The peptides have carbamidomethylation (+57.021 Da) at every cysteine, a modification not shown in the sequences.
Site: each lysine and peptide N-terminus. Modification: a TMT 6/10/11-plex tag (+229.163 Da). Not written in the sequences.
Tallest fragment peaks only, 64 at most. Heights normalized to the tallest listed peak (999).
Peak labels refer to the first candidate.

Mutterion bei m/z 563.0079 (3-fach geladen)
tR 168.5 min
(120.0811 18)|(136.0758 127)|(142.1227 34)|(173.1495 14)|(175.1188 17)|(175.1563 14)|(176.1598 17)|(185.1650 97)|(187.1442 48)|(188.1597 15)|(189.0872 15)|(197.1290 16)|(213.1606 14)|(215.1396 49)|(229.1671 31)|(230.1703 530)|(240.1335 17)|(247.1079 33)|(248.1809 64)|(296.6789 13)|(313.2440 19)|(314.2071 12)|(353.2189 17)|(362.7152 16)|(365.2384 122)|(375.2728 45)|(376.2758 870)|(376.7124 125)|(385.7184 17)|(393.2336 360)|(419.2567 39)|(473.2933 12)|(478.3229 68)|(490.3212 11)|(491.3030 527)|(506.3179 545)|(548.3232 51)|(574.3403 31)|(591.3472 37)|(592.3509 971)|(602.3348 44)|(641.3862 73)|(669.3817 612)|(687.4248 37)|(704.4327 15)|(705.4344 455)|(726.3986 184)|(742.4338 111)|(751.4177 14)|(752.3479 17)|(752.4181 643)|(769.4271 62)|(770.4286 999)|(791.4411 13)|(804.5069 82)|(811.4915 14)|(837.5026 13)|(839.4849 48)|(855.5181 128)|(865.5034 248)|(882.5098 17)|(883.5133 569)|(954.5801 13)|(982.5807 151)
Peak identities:
Imm-Y 136.08
int(LV-CO) 185.17
int(TL-CO) 187.14
int(TL-H2O) 197.13
int(LV) 213.16
int(TL) 215.14
intact tag 230.17
y3 2+ 296.68
int(TLV) 314.21
y4 2+ 353.22
a1 365.24
y1 376.28
b1 393.23
y2-H2O 473.29
a2 478.32
y2 491.30
b2 506.32
y3-H2O 574.34
y8 2+ 591.35
y3 592.35
a3 641.39
b3 669.38
y4-H2O 687.42
y4 705.43
a4 742.43
b4-H2O 752.42
b4 770.43
y5 804.51
a5 855.52
b5-H2O 865.50
b5 883.51
a6 954.58
b6 982.58
Likeliest peptide: YLYTLVITDK [99%]
Error: +0.5 ppm
Share of listed intensity explained: 89%
Protein's organism: Homo sapiens

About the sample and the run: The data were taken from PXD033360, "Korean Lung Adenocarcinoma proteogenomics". Origin (species): Homo sapiens. Proteolysis was carried out with trypsin. The instrument in this experiment was Q Exactive; ions were fragmented by HCD.